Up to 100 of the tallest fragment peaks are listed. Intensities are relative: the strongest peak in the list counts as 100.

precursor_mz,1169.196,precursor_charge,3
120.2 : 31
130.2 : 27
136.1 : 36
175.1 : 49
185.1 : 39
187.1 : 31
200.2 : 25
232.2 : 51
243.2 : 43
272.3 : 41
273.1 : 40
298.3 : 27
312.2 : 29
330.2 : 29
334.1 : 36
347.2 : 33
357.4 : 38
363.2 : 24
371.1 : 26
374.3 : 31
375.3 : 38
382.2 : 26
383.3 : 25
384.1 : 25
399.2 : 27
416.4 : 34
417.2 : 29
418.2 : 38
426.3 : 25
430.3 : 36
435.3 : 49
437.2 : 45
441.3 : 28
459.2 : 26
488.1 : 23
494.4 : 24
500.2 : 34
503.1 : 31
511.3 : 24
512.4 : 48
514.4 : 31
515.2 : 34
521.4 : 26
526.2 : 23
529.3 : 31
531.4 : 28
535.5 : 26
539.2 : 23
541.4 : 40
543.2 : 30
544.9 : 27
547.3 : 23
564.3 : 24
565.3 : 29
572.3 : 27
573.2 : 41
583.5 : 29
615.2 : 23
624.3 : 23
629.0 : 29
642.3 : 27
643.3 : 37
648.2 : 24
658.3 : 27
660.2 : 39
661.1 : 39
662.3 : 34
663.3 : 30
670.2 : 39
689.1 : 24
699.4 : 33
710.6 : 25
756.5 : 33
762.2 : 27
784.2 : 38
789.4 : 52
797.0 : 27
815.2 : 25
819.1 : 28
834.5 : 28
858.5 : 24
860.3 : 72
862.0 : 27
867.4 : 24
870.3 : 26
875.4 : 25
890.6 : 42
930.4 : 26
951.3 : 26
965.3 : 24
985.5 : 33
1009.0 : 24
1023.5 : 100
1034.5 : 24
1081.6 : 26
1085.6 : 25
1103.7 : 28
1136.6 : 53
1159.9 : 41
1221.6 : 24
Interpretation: QDLTALNFVTIDSASTEDM[+15.9949]DDALYAEELADGR (almost certain)
Elemental formula: C147H229N37O60S; Cleavages seen: 16 of 31; Observed mass: 3504.566 Da; Order taken from the database: Q1-A5, F8-T10, I11-A14, T16-A22
Matched peaks:
y9: 1023.5
y8: 860.3
y10: 1136.6
y7: 789.4
y2: 232.2
y1: 175.1
y9²⁺: 512.4
y6: 660.2
y4: 418.2
imm(Y): 136.1
b9-NH3: 985.5
y3: 347.2
b7: 756.5
imm(F): 120.2
b5: 529.3
y3-NH3: 330.2
y5: 531.4
b10: 1103.7
b6: 642.3
b10-H2O: 1085.6
y17²⁺: 965.3
y18²⁺: 1009.0
b5-H2O: 511.3

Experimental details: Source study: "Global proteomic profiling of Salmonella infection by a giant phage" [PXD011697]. Derived from Salmonella phage SPN3US. The sample: material: cells; medium: M9CA medium with glucose. The digesting enzyme was trypsin. Source instrument: Orbitrap Fusion Lumos. The fragment scans are low resolution (about ±0.5 m/z).